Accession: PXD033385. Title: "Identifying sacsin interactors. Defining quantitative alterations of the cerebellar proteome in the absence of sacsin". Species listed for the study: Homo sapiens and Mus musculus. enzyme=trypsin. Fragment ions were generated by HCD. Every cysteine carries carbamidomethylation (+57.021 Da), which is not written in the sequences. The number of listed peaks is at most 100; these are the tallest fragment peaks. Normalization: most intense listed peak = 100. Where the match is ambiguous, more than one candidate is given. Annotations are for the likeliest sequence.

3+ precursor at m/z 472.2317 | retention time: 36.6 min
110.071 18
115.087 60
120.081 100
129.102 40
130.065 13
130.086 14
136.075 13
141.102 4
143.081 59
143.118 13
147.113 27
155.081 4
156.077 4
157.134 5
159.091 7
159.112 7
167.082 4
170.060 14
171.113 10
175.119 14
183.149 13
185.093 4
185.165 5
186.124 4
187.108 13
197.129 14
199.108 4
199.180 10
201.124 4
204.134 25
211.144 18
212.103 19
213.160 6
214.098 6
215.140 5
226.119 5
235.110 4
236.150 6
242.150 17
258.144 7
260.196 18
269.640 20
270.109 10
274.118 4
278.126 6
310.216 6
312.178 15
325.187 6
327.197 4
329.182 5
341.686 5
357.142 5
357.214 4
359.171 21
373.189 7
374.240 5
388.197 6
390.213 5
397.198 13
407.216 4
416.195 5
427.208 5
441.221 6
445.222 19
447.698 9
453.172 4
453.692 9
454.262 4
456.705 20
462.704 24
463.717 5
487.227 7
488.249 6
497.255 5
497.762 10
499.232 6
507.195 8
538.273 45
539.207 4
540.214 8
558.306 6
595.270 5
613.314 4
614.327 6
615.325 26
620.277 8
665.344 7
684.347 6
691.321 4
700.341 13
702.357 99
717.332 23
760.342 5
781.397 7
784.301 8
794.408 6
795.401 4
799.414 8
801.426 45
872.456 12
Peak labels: {"H immonium": 110.071, "a2": 115.087, "F immonium": 120.081, "b2": 143.081, "y1": 175.119, "b3": 212.103, "y4++": 269.640, "int(S(-18.01)GF)": 274.118, "y2": 312.178, "a5": 388.197, "b5": 416.195, "y3": 441.221, "b6": 487.227, "y4": 538.273, "b8": 691.321, "b9-H2O": 760.342, "y7": 781.397}
Leading candidate: AAS(-18.01)GFAFGSVPEHR
Certainty: 70%
Also possible: AASGFAFGS(-18.01)VPEHR, 5%; none of these, 25%